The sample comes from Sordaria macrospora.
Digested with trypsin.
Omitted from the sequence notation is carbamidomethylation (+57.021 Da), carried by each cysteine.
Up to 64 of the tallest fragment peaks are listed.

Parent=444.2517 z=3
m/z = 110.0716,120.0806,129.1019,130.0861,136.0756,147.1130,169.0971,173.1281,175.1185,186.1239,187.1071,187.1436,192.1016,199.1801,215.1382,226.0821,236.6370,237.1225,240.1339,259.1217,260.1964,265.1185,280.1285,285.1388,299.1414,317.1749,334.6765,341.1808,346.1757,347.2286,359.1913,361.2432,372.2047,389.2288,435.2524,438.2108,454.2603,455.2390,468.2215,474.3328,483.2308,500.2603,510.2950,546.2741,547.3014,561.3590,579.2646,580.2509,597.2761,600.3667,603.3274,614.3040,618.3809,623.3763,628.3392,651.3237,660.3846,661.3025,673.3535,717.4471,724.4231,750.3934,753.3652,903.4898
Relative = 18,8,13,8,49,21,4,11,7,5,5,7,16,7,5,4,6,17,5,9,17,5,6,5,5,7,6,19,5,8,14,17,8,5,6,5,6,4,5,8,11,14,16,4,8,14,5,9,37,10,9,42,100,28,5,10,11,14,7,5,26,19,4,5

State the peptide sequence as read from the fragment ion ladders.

Precursor (3+) at m/z 444.2517: neutral mass 1329.733 Da.

y-ion series, C-terminus onward, starting at 19.018 (water plus a proton):
y1 147.1130: +128.0952 = K
y2 260.1964: +113.0834 = L/I
y3 361.2432: +101.0468 = T
y4 474.3328: +113.0896 = L/I
y5 561.3590: +87.0262 = S
y6 618.3809: +57.0219 = G
y7 717.4471: +99.0662 = V
The last y ion falls 613.29 short of MH+, which corresponds to a gap of unknown composition

b ions, from the N-terminus, starting at a proton (1.007):
b2 186.1239: +185.1166 = a gap (could be G + K, in either order)
b3 372.2047: +186.0808 = W
b4 500.2603: +128.0556 = Q
b5 614.3040: +114.0437 = N

Combined: <gap 185.1166>WQNVGSLTLK. These steps give only the mass of each gap. Mass does not tell L from I, so L stands for either.

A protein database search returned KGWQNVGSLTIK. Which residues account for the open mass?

185.1166 = KG (calculated 185.116)
The whole peptide comes to 1329.740 Da, against 1329.733 measured.

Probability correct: 90%
Annotated peaks: 147.1130 (y1) | 260.1964 (y2) | 361.2432 (y3) | 474.3328 (y4) | 561.3590 (y5) | 618.3809 (y6) | 717.4471 (y7) | 186.1239 (b2) | 372.2047 (b3) | 500.2603 (b4) | 614.3040 (b5) | 129.1019 (y1-H2O) | 130.0861 (y1-NH3) | 600.3667 (y6-H2O) | 169.0971 (b2-NH3) | 483.2308 (b4-NH3) | 597.2761 (b5-NH3) | 299.1414 (b5-NH3^2) | 753.3652 (b7-NH3) | 187.1436 (LT-CO internal) | 215.1382 (LT internal) | 359.1913 (GSLT internal)
Further peaks fit a co-eluting peptide: YTIYSIK/2 at m/z 444.25, with 265.1185 (b2) | 347.2286 (y3) | 510.2950 (y4) | 623.3763 (y5) | 724.4231 (y6)